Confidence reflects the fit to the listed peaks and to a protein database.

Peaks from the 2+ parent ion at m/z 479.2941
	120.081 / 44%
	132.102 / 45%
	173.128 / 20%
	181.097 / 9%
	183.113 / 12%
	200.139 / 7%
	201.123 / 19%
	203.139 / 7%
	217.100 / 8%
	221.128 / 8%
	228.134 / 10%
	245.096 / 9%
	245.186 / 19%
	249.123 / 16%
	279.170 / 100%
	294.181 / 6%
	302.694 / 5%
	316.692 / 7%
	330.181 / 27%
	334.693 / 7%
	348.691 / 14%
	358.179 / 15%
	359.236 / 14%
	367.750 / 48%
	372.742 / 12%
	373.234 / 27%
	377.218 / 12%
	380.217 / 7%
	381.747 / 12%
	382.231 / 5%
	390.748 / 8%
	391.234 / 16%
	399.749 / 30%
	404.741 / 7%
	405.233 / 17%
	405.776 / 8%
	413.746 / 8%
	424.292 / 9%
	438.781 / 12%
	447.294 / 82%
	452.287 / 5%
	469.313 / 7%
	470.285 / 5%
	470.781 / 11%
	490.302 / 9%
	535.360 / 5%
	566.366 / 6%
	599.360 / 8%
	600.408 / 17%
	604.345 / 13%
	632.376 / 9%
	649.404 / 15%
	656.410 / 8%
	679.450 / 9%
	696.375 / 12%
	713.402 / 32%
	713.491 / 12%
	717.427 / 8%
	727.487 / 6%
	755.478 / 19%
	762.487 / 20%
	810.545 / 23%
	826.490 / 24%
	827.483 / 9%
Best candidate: M(ox)PIKINLI
Confidence: 0.99
Mods: oxidation on M1
Calculated monoisotopic mass: 956.5729 Da
Precursor mass error: +0.8 ppm
Backbone bonds with an ion: 6 of 7
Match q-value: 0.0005
Protein: Eukaryotic translation initiation factor 2 subunit 1 (EIF2S1, P05198)
Observed mass: 956.574 Da
Order not fixed by the main ion series: K4-I5
Peaks accounted for:
	120.081 / 44% "?"
	132.102 / 45% "y1"
	173.128 / 20% "?"
	181.097 / 9% "b2-CH4SO"
	183.113 / 12% "?"
	200.139 / 7% "?"
	201.123 / 19% "?"
	203.139 / 7% "?"
	217.100 / 8% "a2"
	221.128 / 8% "?"
	228.134 / 10% "?"
	245.096 / 9% "b2"
	245.186 / 19% "y2"
	249.123 / 16% "?"
	279.170 / 100% "?"
	294.181 / 6% "b3-CH4SO"
	302.694 / 5% "?"
	316.692 / 7% "?"
	330.181 / 27% "a3"
	334.693 / 7% "?"
	348.691 / 14% "b6-NH3^2+"
	358.179 / 15% "b3"
	359.236 / 14% "?"
	367.750 / 48% "?"
	372.742 / 12% "?"
	373.234 / 27% "?"
	377.218 / 12% "?"
	380.217 / 7% "?"
	381.747 / 12% "?"
	382.231 / 5% "?"
	390.748 / 8% "?"
	391.234 / 16% "?"
	399.749 / 30% "?"
	404.741 / 7% "b7-H2O^2+"
	405.233 / 17% "b7-NH3^2+"
	405.776 / 8% "y7^2+"
	413.746 / 8% "b7^2+"
	424.292 / 9% "?"
	438.781 / 12% "?"
	447.294 / 82% "precursor-CH4SO^2+"
	452.287 / 5% "?"
	469.313 / 7% "IKIN internal"
	470.285 / 5% "precursor-H2O^2+"
	470.781 / 11% "precursor-NH3^2+"
	490.302 / 9% "?"
	535.360 / 5% "b5-CH4SO"
	566.366 / 6% "PIKIN internal"
	599.360 / 8% "b5"
	600.408 / 17% "y5"
	604.345 / 13% "?"
	632.376 / 9% "?"
	649.404 / 15% "b6-CH4SO"
	656.410 / 8% "?"
	679.450 / 9% "PIKINL internal"
	696.375 / 12% "b6-NH3"
	713.402 / 32% "b6"
	713.491 / 12% "y6"
	717.427 / 8% "?"
	727.487 / 6% "?"
	755.478 / 19% "?"
	762.487 / 20% "b7-CH4SO"
	810.545 / 23% "y7"
	826.490 / 24% "b7"
	827.483 / 9% "?"

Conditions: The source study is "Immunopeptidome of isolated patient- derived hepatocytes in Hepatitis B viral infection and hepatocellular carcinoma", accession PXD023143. The sample derives from Homo sapiens. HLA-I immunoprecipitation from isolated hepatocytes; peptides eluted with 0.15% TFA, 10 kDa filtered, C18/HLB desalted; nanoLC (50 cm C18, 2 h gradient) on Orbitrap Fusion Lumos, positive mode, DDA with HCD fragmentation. Recorded for this sample: extract: HLA-I bound peptides (immunoprecipitation). Undigested sample; no protease applied. The instrument in this experiment was Orbitrap Fusion Lumos; ions were fragmented by HCD.